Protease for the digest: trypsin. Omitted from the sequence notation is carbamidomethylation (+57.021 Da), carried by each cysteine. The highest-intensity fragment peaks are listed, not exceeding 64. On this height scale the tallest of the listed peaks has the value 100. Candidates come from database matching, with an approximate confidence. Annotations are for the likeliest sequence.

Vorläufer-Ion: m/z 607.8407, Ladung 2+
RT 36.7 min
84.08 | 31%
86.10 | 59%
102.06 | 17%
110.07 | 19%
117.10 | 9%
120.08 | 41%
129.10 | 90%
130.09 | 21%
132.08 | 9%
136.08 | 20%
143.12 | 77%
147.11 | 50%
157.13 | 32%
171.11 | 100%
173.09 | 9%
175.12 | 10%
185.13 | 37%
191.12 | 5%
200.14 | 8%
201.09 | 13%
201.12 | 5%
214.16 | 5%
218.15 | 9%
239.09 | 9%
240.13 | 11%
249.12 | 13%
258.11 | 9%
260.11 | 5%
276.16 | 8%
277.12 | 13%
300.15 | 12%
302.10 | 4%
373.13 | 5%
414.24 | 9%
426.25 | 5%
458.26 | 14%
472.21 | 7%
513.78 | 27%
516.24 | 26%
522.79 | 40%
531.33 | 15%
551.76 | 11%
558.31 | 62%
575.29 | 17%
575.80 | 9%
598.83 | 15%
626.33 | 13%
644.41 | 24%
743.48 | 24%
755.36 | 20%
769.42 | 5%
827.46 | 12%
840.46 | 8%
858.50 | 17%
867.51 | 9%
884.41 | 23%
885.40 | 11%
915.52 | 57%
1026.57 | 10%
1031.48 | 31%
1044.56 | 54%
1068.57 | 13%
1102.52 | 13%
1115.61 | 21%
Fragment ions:
171.11	b2
129.10	y1-H2O
143.12	a2
558.31	y10²⁺
86.10	Imm-L/I
915.52	y8
1044.56	y9
147.11	y1
522.79	y9²⁺
84.08	Imm-K-NH3
513.78	y9-H2O²⁺
644.41	y5
743.48	y6
130.09	y1-NH3
1115.61	y10
102.06	Imm-E
858.50	y7
598.83	p-H2O²⁺
531.33	y4
458.26	y8²⁺
201.09	int AE
1068.57	b10
300.15	b3
1026.57	y9-H2O
173.09	int AE-CO
258.11	int AEG
840.46	b8
276.16	y2
472.21	b5
373.13	int AEGD
302.10	int EGD
Possible identities:
- VAEGDVIRVEK - 99%
Mods: none
Formula: C52H91N15O18
Error: +0.2 ppm
Explained intensity: 66%
Observed mass: 1213.667 Da
Another precursor seems to contribute: IAFEEAEHAAK (2+), giving b2 185.13, y2 218.15, y4 426.25, y6 626.33, y7 755.36, y8 884.41, y9 1031.48, y10 1102.52